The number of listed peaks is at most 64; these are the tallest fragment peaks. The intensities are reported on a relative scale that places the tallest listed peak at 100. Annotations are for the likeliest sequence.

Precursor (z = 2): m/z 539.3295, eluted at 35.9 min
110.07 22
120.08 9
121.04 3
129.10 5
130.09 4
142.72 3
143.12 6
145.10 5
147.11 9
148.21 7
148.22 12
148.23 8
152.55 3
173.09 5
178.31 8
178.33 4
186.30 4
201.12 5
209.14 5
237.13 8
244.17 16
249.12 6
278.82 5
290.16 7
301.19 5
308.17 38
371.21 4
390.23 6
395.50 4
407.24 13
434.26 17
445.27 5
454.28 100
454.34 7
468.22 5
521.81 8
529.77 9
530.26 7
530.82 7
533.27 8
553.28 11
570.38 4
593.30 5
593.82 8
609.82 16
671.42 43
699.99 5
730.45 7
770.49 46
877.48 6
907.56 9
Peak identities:
y1 +K: 147.11
y2 +P: 244.17
y3 +G: 301.19
y5 +IR: 570.38
y6 +T: 671.42
y7 +V: 770.49
y8 +H: 907.56
y8^2: 454.28
b3 +AVH: 308.17
b4 +V: 407.24
y1-18: 129.10
y1-17: 130.09
y8-18^2: 445.27
b3-18: 290.16
a2: 143.12
prec-17^2: 530.82
int. VT: 201.12
int. VH-28: 209.14
int. VH: 237.13
Imm-H: 110.07
Best hit: AVHVTIRGPK (99%)
Modifications: none | Molecular formula: C48H84N16O12 | Precursor error: -0.9 ppm | Share of listed intensity explained: 63% | Bond coverage: 7 of 9 | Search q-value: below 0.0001 | Neutral mass: 1076.644 Da | Cleavage: one end was not made by the enzyme | Order not fixed by the main ion series: A1-V2, I6-R7

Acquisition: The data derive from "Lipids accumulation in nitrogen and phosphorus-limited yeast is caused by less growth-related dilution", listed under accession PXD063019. The study covers Yarrowia lipolytica and Rhodotorula toruloides. Sample details: strain: IFO0880; material: cells; method: label-free data-dependent acquisition, Orbitrap Fusion Lumos. The peptides come from proteins digested with trypsin. The experiment used HCD for fragmentation.